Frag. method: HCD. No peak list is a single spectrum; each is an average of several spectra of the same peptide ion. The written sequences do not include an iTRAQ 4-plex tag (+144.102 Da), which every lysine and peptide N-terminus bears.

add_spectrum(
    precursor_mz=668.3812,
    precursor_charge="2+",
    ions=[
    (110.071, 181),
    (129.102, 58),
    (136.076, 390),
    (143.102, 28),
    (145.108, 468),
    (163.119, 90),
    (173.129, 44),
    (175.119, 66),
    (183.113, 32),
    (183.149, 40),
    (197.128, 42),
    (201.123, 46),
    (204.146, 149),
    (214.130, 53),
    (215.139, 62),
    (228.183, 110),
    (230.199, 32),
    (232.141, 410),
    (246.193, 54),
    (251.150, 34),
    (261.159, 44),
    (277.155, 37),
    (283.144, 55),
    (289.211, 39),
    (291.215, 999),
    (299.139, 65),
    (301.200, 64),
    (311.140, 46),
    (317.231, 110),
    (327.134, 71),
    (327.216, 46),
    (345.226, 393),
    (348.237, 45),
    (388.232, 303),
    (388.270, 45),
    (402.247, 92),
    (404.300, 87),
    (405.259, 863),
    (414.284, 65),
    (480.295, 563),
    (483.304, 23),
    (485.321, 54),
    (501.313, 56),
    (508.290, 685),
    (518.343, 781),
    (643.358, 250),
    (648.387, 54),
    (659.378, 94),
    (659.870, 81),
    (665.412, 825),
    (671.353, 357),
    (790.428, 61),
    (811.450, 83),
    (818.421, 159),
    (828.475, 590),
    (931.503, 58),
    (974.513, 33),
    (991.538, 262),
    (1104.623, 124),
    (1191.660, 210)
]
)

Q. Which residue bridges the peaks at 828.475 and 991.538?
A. Gap 163.063: tyrosine (Y), residue mass 163.063.

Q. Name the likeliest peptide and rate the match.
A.
- SLYYFLNK	almost certain

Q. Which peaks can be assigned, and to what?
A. 136.08 Y immonium, 145.11 intact tag, 204.15 a1+, 232.14 b1+, 261.16 internal FL, 277.16 internal LY, 283.14 internal YF-CO, 291.22 y1+, 299.14 internal YY-CO, 311.14 internal YF, 317.23 a2+, 327.13 internal YY, 327.22 b2-H2O+, 345.23 b2+, 388.23 y2-NH3+, 405.26 y2+, 480.30 a3+, 501.31 y3-NH3+, 508.29 b3+, 518.34 y3+, 643.36 a4+, 648.39 y4-NH3+, 659.38 prec-H2O++, 659.87 prec-NH3++, 665.41 y4+, 671.35 b4+, 790.43 a5+, 811.45 y5-NH3+, 818.42 b5+, 828.48 y5+, 931.50 b6+, 974.51 y6-NH3+, 991.54 y6+, 1104.62 y7+

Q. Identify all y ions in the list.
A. y1, y2, y3, y4, y5, y6 and y7.